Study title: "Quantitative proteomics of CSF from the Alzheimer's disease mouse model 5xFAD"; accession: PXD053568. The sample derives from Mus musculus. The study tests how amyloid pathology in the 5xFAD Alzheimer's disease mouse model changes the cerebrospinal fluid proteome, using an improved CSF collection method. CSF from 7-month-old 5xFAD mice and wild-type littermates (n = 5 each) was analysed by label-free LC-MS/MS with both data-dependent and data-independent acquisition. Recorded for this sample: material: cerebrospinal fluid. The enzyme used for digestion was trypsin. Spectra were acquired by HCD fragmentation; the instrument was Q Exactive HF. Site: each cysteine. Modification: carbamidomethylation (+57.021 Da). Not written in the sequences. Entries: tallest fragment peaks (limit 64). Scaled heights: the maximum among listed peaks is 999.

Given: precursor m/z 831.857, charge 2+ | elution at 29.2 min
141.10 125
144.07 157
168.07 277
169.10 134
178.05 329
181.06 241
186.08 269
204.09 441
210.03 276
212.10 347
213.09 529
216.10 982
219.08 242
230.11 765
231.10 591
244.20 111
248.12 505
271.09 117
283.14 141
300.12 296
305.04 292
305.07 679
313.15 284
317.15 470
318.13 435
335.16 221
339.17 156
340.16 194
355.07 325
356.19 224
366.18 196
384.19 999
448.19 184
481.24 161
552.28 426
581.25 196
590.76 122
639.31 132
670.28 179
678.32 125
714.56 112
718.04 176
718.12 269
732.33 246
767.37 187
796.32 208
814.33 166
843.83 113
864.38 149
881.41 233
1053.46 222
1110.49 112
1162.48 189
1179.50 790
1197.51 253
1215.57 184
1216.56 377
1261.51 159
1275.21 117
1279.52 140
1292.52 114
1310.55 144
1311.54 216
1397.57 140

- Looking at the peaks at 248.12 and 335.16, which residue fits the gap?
  The spacing comes out at 87.04. That corresponds to serine (S), residue mass 87.03.

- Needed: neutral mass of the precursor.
  Subtract 1.00728 from the m/z and multiply the result by 2: 1661.699 Da.

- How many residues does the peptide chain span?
  The peptide is 18 residues long.

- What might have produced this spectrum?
  - APNTPASGANGDGSMSQT | 0.99

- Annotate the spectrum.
  248.12 [y2 +QT], 335.16 [y3 +S], 1279.52 [y14], 169.10 [b2 +AP], 283.14 [b3 +N], 384.19 [b4 +T], 481.24 [b5 +P], 552.28 [b6 +A], 639.31 [b7 +S], 767.37 [b9 +GA], 881.41 [b10 +N], 1053.46 [b12 +GD], 1110.49 [b13 +G], 1197.51 [b14 +S], 230.11 [y2-H2O], 231.10 [y2-NH3], 317.15 [y3-H2O], 318.13 [y3-NH3], 448.19 [y4-H2O], 1261.51 [y14-H2O], 366.18 [b4-H2O], 678.32 [b8-H2O], 864.38 [b10-NH3], 1179.50 [b14-H2O], 1310.55 [b15-H2O], 1311.54 [b15-NH3], 1397.57 [b16-H2O], 141.10 [a2], 356.19 [a4], 212.10 [int. PN], 216.10 [int. NT], 219.08 [int. SM], 313.15 [int. PNT]

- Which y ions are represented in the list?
  y2, y3 and y14.